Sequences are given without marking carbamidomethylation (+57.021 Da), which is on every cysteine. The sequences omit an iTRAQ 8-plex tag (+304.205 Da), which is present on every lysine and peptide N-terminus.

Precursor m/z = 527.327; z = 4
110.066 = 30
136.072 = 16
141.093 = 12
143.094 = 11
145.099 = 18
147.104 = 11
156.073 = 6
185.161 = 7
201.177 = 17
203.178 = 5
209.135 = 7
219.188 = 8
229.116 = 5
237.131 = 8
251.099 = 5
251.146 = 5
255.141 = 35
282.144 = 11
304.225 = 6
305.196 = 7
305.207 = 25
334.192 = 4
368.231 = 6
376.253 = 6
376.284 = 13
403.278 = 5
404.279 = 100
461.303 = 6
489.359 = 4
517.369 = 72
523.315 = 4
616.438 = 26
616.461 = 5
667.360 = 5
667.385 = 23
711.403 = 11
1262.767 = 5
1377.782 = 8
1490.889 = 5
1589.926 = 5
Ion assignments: y2 (255.14); y3 (368.23); y6 (667.39); y6^2 (334.19); y8 (1262.77); y9 (1377.78); y10 (1490.89); y11 (1589.93); b1 (404.28); b2 (517.37); b3 (616.44); a1 (376.28); internal-DYK (711.40)
Proposed sequence: VIVIDYKPTTLHV
Match probability: 0.99
Calculated mass: 2105.2710 Da; Bonds covered: 8 of 12; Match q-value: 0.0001; Source protein: Stress-response A/B barrel domain-containing protein (Ahy_B01g055425, A0A445AW55); Location: 97-109; Species: Arachis hypogaea; Residues whose order the peaks leave open: Y6-K7, P8-T10, H12-V13

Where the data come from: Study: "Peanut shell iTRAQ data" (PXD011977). Source species: Arachis hypogaea. Experimental condition: run type: fraction series; material: shell; extract: high-pH reversed-phase peptide fraction; itraq channels: mixed treatment conditions. Proteins were subjected to digestion with trypsin. Data were collected on TripleTOF 5600.